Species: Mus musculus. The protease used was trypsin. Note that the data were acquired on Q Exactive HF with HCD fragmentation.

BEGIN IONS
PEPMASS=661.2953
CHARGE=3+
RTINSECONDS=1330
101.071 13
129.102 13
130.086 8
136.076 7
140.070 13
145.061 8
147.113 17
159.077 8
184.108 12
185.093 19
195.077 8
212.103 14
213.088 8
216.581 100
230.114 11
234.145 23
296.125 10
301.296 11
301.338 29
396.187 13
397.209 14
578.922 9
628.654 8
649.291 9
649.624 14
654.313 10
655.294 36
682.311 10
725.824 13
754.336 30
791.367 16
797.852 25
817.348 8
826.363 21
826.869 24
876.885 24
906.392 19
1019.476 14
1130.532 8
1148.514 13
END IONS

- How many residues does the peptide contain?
  The peptide has 18 residues.

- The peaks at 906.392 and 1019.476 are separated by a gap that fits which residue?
  It works out to 113.084, which fits leucine or isoleucine (L/I) (residue mass 113.084).

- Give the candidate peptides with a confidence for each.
  QTTGSGSSQELDHEQYSK - 0.99

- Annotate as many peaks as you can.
  * 147.113 = y1
* 234.145 = y2
* 397.209 = y3
* 654.313 = y5
* 791.367 = y6
* 396.187 = y6^2+
* 906.392 = y7
* 1019.476 = y8
* 1148.514 = y9
* 682.311 = y11^2+
* 725.824 = y12^2+
* 754.336 = y13^2+
* 797.852 = y14^2+
* 826.363 = y15^2+
* 876.885 = y16^2+
* 230.114 = b2
* 129.102 = y1-H2O
* 130.086 = y1-NH3
* 212.103 = b2-H2O
* 213.088 = b2-NH3
* 101.071 = a1
* 655.294 = precursor-H2O^3+
* 145.061 = int. GS
* 159.077 = int. TG
* 136.076 = imm Y
* 826.869 = y15^2+ isotope

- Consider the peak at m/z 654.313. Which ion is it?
  Peak at m/z 654.313, assigned y5: the last 5 residues (EQYSK), charge 1+.